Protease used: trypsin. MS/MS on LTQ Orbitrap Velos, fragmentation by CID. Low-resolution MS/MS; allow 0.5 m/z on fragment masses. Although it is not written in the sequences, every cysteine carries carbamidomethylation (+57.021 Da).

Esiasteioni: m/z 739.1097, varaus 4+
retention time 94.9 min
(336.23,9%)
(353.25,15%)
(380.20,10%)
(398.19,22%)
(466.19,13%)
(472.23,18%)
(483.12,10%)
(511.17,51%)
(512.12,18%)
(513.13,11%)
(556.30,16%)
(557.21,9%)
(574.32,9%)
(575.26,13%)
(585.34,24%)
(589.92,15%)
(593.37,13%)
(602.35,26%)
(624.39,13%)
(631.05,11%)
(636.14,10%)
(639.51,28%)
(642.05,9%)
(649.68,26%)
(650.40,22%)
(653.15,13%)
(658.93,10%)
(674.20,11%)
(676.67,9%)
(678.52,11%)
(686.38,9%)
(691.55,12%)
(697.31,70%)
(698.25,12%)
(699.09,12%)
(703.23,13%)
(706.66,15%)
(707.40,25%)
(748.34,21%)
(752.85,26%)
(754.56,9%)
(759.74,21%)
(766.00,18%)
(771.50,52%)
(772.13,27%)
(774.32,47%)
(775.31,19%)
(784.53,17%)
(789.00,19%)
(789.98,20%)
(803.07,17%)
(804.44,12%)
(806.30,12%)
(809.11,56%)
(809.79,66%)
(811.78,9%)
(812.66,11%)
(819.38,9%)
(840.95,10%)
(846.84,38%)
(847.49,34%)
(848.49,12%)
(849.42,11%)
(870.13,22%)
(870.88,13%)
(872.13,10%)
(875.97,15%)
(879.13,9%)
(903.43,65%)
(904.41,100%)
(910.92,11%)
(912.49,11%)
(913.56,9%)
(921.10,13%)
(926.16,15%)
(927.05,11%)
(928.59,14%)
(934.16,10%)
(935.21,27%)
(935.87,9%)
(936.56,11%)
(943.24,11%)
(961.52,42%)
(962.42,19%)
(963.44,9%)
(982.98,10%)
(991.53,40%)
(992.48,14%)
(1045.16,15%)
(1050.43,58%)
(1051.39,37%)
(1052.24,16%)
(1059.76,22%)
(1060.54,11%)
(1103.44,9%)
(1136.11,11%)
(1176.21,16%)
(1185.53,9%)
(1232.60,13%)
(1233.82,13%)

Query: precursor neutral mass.
(m/z − 1.00728) × 4 = 2952.410 Da.

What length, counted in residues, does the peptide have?
Residue count: 25.

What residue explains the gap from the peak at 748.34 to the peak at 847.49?
The spacing of 99.15 matches valine (V), whose residue mass is 99.07.

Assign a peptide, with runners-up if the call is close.
EDGNILGHK(+8.01)LEYNYNSHNVYIMADK(+8.01) (confidence 99%)

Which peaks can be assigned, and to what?
b_4-H2O+ (398.19), y_4+ (472.23), b_5-H2O+ (511.17), b_5-H2O+ isotope (512.12), y_5+ (585.34), y_6+ (748.34), y_19+++ (771.50), y_13++ (789.00), y_20+++ (809.11), y_21+++ (846.84), y_7+ (847.49), y_7+ isotope (848.49), b_16++ (928.59), y_15++ (935.21), y_8+ (961.52), y_8+ isotope (962.42), y_16++ (991.53), y_17++ (1059.76), y_10+ (1185.53)

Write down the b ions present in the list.
b16.

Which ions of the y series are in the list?
y4, y5, y6, y7, y8, y10, y13, y15, y16, y17, y19, y20 and y21.

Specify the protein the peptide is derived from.
Green fluorescent protein (GFP, P42212, Aequorea victoria), residues 132 to 156.